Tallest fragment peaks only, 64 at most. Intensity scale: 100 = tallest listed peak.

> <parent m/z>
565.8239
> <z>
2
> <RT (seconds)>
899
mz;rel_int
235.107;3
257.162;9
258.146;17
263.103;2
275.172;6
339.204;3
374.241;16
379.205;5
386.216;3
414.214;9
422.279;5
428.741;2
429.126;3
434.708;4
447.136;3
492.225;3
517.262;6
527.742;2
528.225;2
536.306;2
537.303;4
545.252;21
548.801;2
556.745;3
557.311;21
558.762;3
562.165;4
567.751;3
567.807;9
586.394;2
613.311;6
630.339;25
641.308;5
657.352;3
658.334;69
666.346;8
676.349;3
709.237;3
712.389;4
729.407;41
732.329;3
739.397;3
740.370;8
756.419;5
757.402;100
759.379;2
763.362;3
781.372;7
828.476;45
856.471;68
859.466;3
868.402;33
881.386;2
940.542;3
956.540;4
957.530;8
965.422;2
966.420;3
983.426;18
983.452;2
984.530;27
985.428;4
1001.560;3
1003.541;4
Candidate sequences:
1. RQEMLVVQK [99%]
PTMs: none; Chemical formula: C48H87N15O14S; Mass error: +4.8 ppm; Order not fixed by the main ion series: R1-E3
Assignments: 275.172: y2 | 374.241: y3 | 586.394: y5 | 414.214: b3 | 545.252: b4 | 658.334: b5 | 757.402: b6 | 379.205: b6++ | 856.471: b7 | 428.741: b7++ | 984.530: b8 | 257.162: y2-H2O | 258.146: y2-NH3 | 528.225: b4-NH3 | 641.308: b5-NH3 | 739.397: b6-H2O | 740.370: b6-NH3 | 386.216: a3 | 630.339: a5 | 729.407: a6 | 828.476: a7 | 956.540: a8 | 557.311: precursor-NH3++

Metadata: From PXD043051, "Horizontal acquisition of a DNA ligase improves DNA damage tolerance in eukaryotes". Species of origin: Adineta vaga. Sample details: material: whole animal soluble protein extract. For digestion, trypsin was used. The instrument in this experiment was timsTOF Pro.